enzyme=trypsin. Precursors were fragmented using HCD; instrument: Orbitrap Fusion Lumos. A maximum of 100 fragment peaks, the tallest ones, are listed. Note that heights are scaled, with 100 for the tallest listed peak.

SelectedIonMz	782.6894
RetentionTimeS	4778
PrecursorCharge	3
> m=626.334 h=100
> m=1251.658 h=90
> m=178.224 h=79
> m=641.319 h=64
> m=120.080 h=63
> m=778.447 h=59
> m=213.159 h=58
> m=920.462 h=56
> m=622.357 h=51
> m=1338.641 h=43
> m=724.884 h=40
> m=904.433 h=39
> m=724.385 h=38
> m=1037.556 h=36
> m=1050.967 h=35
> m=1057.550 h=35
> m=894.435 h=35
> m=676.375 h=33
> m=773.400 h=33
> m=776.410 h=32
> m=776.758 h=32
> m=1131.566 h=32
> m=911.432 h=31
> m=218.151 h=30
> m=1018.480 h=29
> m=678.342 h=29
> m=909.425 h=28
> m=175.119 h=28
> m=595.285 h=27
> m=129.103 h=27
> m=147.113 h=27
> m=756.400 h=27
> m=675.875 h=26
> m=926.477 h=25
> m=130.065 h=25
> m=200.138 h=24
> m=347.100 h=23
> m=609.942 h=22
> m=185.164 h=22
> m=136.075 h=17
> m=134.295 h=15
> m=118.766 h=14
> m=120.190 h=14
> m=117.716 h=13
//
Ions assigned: 147.113 (y1 +K), 218.151 (y2 +A), 622.357 (y6), 778.447 (y8 +GV), 1037.556 (y10 +MQ), 641.319 (y12^2 +PM[+15.9949]), 1338.641 (y13 +G), 920.462 (y18^2), 347.100 (b3 +C[+57.0215]DA), 129.103 (y1-H2O), 200.138 (y2-H2O), 120.080 (imm F)
Assignment: C[+57.0215]DAC[+57.0215]PVGFTGPM[+15.9949]MQGVGISFAK
Confidence: 80%
Alternatives: C[+57.0215]DAC[+57.0215]PVGFTGPMM[+15.9949]QGVGISFAK (10%)